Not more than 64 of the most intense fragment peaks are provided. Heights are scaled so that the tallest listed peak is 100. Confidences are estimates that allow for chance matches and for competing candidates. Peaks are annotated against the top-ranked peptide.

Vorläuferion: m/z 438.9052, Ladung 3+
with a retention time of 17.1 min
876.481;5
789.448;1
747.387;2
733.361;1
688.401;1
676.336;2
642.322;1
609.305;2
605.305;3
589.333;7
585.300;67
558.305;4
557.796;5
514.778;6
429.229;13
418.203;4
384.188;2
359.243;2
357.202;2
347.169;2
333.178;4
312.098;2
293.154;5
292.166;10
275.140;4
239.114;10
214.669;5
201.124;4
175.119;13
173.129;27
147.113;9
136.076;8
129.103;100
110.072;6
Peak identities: 110.072 (imm(H)) | 129.103 (y1-18) | 147.113 (y1) | 173.129 (a2) | 201.124 (b2) | 333.178 (y3) | 557.796 (y11^2+) | 589.333 (y6) | 609.305 (b6-18) | 688.401 (y7) | 789.448 (y8) | 876.481 (y9)
Candidate sequences: {"SITHSTVGAKGEK": 0.99}
Mods: none
Molecular formula: C55H95N17O20
Monoisotopic mass: 1313.6939 Da
Precursor error: -0.1 ppm
Matched intensity: 50%
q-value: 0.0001
Measured neutral mass: 1313.694 Da
Order not fixed by the main ion series: S1-I2, T3-H4, G8-K10, G11-E12

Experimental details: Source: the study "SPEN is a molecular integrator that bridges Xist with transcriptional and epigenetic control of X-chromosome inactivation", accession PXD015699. The sample was sourced from Mus musculus. Enzyme: trypsin. MS instrument: Q Exactive HF-X | fragmentation: HCD.